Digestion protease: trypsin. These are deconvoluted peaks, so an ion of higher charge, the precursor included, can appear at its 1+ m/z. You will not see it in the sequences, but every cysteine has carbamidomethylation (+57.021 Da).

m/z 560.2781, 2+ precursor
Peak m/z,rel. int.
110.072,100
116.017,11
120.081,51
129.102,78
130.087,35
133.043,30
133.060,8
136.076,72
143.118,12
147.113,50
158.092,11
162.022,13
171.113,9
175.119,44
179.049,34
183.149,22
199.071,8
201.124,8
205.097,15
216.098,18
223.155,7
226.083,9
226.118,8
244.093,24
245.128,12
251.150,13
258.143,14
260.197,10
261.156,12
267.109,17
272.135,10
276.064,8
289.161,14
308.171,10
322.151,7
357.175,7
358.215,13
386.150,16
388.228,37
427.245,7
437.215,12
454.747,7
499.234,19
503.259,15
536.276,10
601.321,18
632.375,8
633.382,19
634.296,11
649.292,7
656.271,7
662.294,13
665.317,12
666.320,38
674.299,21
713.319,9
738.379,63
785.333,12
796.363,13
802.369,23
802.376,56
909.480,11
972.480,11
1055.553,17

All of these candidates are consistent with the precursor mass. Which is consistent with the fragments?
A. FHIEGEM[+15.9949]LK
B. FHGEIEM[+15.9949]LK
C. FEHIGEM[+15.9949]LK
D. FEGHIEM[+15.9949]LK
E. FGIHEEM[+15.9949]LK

E = FGIHEEM[+15.9949]LK. Match counts for b and y ions: 5 for A, 5 for B, 5 for C, 5 for D and 8 for E.

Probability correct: 0.99
Peak labels: 110.072 is imm. H, 120.081 is imm. F, 129.102 is y1-18, 130.087 is y1-17, 147.113 is y1, 205.097 is b2, 260.197 is y2, 308.171 is int. GIH, 437.215 is int. GIHE, 536.276 is y4, 601.321 is y5-64, 665.317 is y5, 713.319 is b6, 738.379 is y6-64, 796.363 is b7-64, 802.376 is y6, 972.480 is y8